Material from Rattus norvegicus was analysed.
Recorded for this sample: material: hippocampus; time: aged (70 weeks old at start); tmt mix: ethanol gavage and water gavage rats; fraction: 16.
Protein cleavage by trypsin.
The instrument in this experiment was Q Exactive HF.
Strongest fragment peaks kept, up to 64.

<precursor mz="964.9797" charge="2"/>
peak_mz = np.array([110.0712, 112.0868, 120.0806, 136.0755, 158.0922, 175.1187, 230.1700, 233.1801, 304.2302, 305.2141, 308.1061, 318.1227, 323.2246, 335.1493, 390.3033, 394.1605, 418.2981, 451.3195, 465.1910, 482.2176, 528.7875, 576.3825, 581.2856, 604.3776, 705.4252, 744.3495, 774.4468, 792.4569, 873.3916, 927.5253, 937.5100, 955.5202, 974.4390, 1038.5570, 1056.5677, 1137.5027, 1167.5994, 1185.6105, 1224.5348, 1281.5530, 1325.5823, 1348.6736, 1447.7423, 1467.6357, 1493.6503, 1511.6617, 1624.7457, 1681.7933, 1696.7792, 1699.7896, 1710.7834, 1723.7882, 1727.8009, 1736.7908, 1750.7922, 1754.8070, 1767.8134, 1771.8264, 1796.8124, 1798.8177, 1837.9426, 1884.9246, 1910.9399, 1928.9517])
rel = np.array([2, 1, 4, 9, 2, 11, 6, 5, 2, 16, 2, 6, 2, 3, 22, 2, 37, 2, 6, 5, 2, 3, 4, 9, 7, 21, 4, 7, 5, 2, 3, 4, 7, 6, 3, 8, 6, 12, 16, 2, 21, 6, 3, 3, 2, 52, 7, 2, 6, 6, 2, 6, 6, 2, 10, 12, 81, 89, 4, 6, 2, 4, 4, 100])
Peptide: (+304.21)-IWTSYTEYVFC(+57.02)R (99%)
Mods: a TMTpro tag on the N-terminus and carbamidomethylation on C11; Monoisotopic mass: 1927.9463 Da; Mass error: -0.8 ppm; Intensity explained: 62%; Bond coverage: 11 of 11; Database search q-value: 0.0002; Protein match: Potassium channel tetramerization domain containing 12 (Kctd12, A0A8I5Y7I2)
Fragment assignments: {"112.09": "imm R-NH3", "120.08": "imm F", "136.08": "imm Y", "158.09": "y1-NH3", "175.12": "y1", "305.21": "tag ion", "308.11": "int FC(+57.02)", "318.12": "y2-NH3", "335.15": "y2", "390.30": "a1", "394.16": "int YTE", "418.30": "b1", "465.19": "y3-NH3", "482.22": "y3", "576.38": "a2", "581.29": "y4", "604.38": "b2", "705.43": "b3", "744.35": "y5", "774.45": "b4-H2O", "792.46": "b4", "873.39": "y6", "927.53": "a5", "937.51": "b5-H2O", "955.52": "b5", "974.44": "y7", "1038.56": "b6-H2O", "1056.57": "b6", "1137.50": "y8", "1167.60": "b7-H2O", "1185.61": "b7", "1224.53": "y9", "1325.58": "y10", "1348.67": "b8", "1447.74": "b9", "1493.65": "y11-H2O", "1511.66": "y11", "1928.95": "precursor"}